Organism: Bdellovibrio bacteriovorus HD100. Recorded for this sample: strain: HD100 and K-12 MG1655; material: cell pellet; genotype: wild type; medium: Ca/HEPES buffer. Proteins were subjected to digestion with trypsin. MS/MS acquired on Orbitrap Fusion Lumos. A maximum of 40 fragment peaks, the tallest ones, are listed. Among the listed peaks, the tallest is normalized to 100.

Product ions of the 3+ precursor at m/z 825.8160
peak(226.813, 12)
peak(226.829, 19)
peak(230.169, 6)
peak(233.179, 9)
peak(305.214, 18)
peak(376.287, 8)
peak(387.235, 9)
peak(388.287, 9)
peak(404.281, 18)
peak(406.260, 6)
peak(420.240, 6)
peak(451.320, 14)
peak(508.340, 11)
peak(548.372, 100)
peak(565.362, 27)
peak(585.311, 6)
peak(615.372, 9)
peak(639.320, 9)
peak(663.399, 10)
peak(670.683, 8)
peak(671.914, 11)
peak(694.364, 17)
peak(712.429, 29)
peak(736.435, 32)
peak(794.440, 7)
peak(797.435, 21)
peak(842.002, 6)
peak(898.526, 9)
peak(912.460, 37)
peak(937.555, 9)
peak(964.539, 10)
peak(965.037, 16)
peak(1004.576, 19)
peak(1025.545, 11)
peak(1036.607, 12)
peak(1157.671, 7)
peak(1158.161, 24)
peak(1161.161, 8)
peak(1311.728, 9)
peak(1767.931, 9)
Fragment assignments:
451.320  y1 +K(tmtpro)
548.372  y2 +P
663.399  y3 +D
794.440  y4 +M
1004.576  y6 +PL
406.260  b1 +(tmtpro)-T
797.435  b4 +YLD
615.372  b5^2+ +K(tmtpro)
671.914  b6^2+ +L
736.435  b7^2+ +E
964.539  b11^2+
305.214  tag ion
965.037  b11^2+ 13C
Possible identities:
#1 (tmtpro)-TYLDK(tmtpro)LEPLMDPK(tmtpro) (prob. 99%)
Monoisotopic mass: 2474.4276 Da; Mass error: -0.6 ppm; Explained intensity: 44%; Bond coverage: 9 of 12; Protein match: 2-hydroxymuconic semialdehyde dehydrogenase (Bd0581, Q6MQ98); Taxon: Bdellovibrio bacteriovorus; Order taken from the database: Y2-D4, P8-L9
Probably mixed in: (tmtpro)-DYTLDIHDENGK(tmtpro)APLLSVFGGK(tmtpro) (4+, m/z 826.21): y2 508.340, y3 565.362, y4 712.429, y6 898.526, b5 912.460, b6 1025.545